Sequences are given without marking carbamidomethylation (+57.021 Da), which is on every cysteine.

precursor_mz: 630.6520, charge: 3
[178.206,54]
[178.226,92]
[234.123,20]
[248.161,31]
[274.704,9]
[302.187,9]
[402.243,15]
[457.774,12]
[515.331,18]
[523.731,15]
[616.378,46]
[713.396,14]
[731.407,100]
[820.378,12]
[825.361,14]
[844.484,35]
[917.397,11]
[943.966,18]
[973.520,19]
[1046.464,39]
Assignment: ERK[+114.0429]EMEELDTLNIR
Confidence: 90%
Close rivals: none found
Formula: C77H132N24O29S
Precursor error: +1.5 ppm
Intensity explained: 54%
Order taken from the database: E1-E6, N12-R14
Assignments:
[178.206,54] unassigned
[178.226,92] unassigned
[234.123,20] unassigned
[248.161,31] unassigned
[274.704,9] unassigned
[302.187,9] unassigned
[402.243,15] y3
[457.774,12] unassigned
[515.331,18] y4
[523.731,15] b7^2
[616.378,46] y5
[713.396,14] y6-H2O
[731.407,100] y6
[820.378,12] unassigned
[825.361,14] unassigned
[844.484,35] y7
[917.397,11] b6
[943.966,18] unassigned
[973.520,19] y8
[1046.464,39] b7

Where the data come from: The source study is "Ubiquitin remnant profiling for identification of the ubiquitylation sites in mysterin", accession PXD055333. The biological source of the sample is Homo sapiens. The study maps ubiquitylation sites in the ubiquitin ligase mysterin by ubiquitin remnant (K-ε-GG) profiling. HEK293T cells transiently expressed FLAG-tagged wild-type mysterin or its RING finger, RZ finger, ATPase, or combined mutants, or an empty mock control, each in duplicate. Sample details: strain: HEK293T; material: cells; extract: K-ε-GG ubiquitin remnant peptide enrichment. Proteins were digested with trypsin. How were the spectra acquired? On Orbitrap Fusion Lumos, using HCD.